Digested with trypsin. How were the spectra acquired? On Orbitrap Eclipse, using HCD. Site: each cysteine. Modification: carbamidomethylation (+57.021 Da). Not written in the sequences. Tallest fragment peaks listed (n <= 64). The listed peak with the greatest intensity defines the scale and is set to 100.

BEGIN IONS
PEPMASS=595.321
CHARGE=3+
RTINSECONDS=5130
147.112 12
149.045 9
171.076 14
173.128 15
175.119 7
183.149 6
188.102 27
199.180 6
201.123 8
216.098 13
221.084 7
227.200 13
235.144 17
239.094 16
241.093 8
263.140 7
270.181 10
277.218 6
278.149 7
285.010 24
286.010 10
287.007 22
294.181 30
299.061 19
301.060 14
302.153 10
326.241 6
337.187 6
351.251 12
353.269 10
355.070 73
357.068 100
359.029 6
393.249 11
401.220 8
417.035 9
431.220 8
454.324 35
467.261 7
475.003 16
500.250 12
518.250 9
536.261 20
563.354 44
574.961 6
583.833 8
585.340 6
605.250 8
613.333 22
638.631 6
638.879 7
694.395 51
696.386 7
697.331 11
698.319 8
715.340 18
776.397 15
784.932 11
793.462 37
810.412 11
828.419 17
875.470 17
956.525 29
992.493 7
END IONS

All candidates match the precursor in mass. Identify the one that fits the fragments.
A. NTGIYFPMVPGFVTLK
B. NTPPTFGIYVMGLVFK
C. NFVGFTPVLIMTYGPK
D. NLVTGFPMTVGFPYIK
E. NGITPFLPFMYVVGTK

(B)
b and y ions matched to peaks: 3 for A, 11 for B, 1 for C, 1 for D and 1 for E.

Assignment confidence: 0.99
Peak annotations:
147.112,y1+
188.102,a2+
216.098,b2+
270.181,int. GLV
294.181,y2+
302.153,int. MGL
393.249,y3+
401.220,int. VMGL
500.250,int. PPTFG
563.354,y5+
613.333,int. PPTFGI
694.395,y6+
697.331,b7-H2O+
698.319,b7-NH3+
715.340,b7+
784.932,y14++
793.462,y7+
810.412,b8-H2O+
828.419,b8+
956.525,y8+